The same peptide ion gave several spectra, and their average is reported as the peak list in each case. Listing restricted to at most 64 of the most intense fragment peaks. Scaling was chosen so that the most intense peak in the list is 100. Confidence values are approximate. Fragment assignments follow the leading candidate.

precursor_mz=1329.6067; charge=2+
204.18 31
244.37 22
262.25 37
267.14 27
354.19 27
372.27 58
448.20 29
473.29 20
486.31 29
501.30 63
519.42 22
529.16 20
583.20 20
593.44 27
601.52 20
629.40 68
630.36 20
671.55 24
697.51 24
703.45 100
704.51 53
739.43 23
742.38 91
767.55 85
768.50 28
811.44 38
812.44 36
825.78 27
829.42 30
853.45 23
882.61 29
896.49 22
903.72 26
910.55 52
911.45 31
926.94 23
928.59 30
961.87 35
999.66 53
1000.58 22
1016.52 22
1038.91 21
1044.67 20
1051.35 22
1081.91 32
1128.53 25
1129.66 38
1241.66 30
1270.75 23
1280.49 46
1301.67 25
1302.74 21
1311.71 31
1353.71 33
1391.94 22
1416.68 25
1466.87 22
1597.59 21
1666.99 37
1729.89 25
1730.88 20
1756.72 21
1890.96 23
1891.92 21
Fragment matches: y7 at 767.55, y8 +E at 896.49, y16 at 1730.88, b3 +AYH at 372.27, b4 +E at 501.30, b5 +Q at 629.40, b6 +L at 742.38, b7 +S at 829.42, b8 +V at 928.59, b9 +A at 999.66, b10 +E at 1128.53, b11 +I at 1241.66, b3-H2O at 354.19, b7-H2O at 811.44, b8-H2O at 910.55, a4 at 473.29, b5 iso1 at 630.36, y7 iso1 at 768.50, b8-H2O iso1 at 911.45, b9 iso1 at 1000.58
Rank 1: AYHEQLSVAEITN[Deamidated]SAFEPSSMM[Oxidation]AK
ID confidence: 55%
Not ruled out: AYHEQLSVAEITN[Deamidated]SAFEPSSM[Oxidation]MAK (prob. 40%)
Positional isomers that this scan does not fully resolve.

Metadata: The material is from Zea mays. The data were collected using HCD fragmentation. Fragment masses are of low resolution, good to about 0.5 m/z.